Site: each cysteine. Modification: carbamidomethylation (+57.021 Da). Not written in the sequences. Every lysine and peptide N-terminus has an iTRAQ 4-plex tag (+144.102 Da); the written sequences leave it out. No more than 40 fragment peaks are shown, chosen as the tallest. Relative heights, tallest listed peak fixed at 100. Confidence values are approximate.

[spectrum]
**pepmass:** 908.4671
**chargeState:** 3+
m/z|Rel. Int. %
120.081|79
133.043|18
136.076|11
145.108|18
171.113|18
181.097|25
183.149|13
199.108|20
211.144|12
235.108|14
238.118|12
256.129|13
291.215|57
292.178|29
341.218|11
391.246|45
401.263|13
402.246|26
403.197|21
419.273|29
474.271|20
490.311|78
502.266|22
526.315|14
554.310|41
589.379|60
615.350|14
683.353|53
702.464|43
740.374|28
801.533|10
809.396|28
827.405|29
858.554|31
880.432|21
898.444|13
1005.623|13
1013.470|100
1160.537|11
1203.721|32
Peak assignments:
120.081 imm. F
133.043 imm. C(cam)
136.076 imm. Y
145.108 whole tag
171.113 internal-VA
181.097 internal-PT-H2O
183.149 internal-LP-CO
199.108 internal-PT
211.144 internal-LP
235.108 internal-FS
291.215 y1
292.178 b1
391.246 b2
401.263 y2-H2O
402.246 y2-NH3
403.197 internal-PTFG
419.273 y2
490.311 y3
502.266 internal-PTFGV
526.315 a3
554.310 b3
589.379 y4
615.350 internal-PTFGVI
683.353 b4
702.464 y5
740.374 b5
801.533 y6
809.396 b6-H2O
827.405 b6
858.554 y7
880.432 b7-H2O
898.444 b7
1005.623 y8
1013.470 b8
1160.537 b9
1203.721 y10
Call: FVYEGSADFSCLPTFGVIVAQK
Assignment confidence: 0.99
Lower-ranked matches: none close
Formula: C121[13C]6H191N27[15N]2O35S; Calculated mass: 2722.3920 Da; Explained intensity: 95%; Source protein: Peroxisomal multifunctional enzyme type 2 (Hsd17b4, P51660); Position in protein: 362-383; Taxon: Mus musculus; Stretches of unproven order: S10-L12, P13-T14

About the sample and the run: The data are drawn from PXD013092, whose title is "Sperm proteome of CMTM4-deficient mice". Origin (species): Mus musculus. Sample conditions: material: sperm; itraq mix: Cmtm4 knockout and wild type. Proteolysis: trypsin. The measurements were made on Q Exactive.